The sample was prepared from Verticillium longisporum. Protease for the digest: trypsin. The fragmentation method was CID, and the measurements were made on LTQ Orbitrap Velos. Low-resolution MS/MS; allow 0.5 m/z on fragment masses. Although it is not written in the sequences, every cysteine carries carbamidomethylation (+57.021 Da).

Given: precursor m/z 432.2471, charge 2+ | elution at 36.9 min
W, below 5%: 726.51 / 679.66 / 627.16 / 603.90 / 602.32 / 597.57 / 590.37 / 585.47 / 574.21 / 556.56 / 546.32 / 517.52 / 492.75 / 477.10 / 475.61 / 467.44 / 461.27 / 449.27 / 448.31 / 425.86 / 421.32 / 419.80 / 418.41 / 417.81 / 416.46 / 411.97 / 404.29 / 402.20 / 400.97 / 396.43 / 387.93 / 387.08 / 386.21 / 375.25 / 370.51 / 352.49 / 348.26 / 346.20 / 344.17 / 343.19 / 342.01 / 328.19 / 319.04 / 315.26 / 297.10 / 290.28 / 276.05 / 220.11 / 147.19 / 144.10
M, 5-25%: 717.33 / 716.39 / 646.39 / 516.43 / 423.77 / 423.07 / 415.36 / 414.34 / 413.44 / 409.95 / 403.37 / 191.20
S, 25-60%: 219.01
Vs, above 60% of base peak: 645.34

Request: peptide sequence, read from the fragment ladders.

Neutral mass 862.480 Da (precursor m/z 432.2471, 2+).

Starting from water plus a proton (19.018), the y series reads from the C-terminus:
y1 147.19: +128.17 = K/Q
y ion 290.28: +143.09 = a stretch of undetermined residues
y ion 403.37: +113.09 = L/I
y ion 516.43: +113.06 = L/I
y ion 645.34: +128.91 = E
y ion 716.39: +71.05 = A
Mass difference, last y ion to MH+: 147.10 = F

b ladder as read from the N-terminus, with a proton (1.007) as the base:
b2 219.01: +218.00 = maybe A + F, or A + M(+15.99), or M + S; order not shown
b3 348.26: +129.25 = E
b4 461.27: +113.01 = L/I
b5 574.21: +112.94 = L/I
End of the b ladder to MH+ - H2O: 271.27 = maybe D + R; order not shown

Putting the steps together: FAELL<143.09>(K/Q). This is not a full sequence. I and L are not distinguished.

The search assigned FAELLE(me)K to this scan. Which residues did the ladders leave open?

E(me) weighs 143.058, for the gap of 143.09.
Peptide mass: 862.480 Da (calculated).

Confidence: 90%
Fragment matches: y5 = 645.34; b2 = 219.01; y6 = 716.39; precursor-H2O²⁺ = 423.07; a2 = 191.20; y5 iso1 = 646.39; y4 = 516.43; y3 = 403.37; b5 = 574.21; y2 = 290.28; b3 = 348.26; b4 = 461.27; y3-NH3 = 386.21; y1 = 147.19; y3 iso1 = 404.29; a5 = 546.32; y4 iso1 = 517.52